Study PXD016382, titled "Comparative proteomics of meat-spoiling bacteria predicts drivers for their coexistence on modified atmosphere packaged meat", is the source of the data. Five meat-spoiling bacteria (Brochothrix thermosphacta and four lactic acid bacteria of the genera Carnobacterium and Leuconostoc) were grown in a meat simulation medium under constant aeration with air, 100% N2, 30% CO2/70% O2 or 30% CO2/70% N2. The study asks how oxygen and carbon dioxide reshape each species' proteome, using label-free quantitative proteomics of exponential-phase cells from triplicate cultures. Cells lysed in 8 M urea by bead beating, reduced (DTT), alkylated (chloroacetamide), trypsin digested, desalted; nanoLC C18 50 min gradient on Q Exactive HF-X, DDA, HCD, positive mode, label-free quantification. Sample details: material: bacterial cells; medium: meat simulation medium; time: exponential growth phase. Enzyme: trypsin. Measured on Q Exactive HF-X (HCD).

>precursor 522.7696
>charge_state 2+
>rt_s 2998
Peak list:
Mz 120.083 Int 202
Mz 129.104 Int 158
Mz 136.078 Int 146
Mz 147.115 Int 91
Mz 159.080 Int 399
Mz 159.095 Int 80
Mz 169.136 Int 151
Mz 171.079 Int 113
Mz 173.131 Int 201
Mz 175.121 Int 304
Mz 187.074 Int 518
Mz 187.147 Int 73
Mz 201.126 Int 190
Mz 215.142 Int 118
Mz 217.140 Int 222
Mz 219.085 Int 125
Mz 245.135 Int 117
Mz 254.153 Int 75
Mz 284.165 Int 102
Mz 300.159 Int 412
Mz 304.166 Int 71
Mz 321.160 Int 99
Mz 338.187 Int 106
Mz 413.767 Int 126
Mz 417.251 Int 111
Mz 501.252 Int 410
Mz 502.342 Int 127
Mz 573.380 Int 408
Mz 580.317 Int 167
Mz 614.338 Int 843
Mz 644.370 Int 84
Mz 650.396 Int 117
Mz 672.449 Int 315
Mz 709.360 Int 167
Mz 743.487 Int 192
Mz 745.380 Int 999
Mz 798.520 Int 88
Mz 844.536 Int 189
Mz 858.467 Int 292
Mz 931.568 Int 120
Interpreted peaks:
- imm. Y, 136.08
- a2, 159.08
- y1, 175.12
- b2, 187.07
- internal-LM-CO, 217.14
- internal-LM, 245.14
- b3, 300.16
- y2-NH3, 321.16
- y2, 338.19
- y3, 501.25
- y4, 614.34
- y5, 745.38
- y6, 858.47
Proposed sequence: DALMLYYR (prob. 0.99)
Molecular formula: C48H73N11O13S
Error: +13.1 ppm
Observed mass: 1043.525 Da
Probably mixed in: LSTAVATILR (2+), giving b2 201.13, y4 502.34, y5 573.38, b7 644.37, y6 672.45, y7 743.49, y8 844.54, y9 931.57